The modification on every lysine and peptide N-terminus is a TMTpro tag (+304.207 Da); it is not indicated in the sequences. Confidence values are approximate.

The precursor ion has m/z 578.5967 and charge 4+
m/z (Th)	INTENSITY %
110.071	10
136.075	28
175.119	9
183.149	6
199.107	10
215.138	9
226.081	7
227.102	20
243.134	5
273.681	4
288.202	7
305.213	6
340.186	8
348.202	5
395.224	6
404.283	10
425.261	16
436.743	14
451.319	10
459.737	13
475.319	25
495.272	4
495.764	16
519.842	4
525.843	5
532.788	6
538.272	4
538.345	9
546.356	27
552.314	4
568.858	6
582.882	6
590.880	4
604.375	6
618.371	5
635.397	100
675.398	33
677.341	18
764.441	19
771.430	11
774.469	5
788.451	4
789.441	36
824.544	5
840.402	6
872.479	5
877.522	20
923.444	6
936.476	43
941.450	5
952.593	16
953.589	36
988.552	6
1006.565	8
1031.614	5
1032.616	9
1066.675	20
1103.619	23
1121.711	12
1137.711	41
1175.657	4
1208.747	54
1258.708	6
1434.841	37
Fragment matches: -
Candidate: no reliable match
Precursor neutral mass: 2310.358 Da

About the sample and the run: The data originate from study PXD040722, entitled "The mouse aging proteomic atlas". Species of origin: Mus musculus. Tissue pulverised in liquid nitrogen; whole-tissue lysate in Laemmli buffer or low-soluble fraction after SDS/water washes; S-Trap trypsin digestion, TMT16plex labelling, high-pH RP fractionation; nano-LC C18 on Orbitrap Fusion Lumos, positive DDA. Proteins were subjected to digestion with trypsin. The experiment used Orbitrap Fusion Lumos as its mass spectrometer.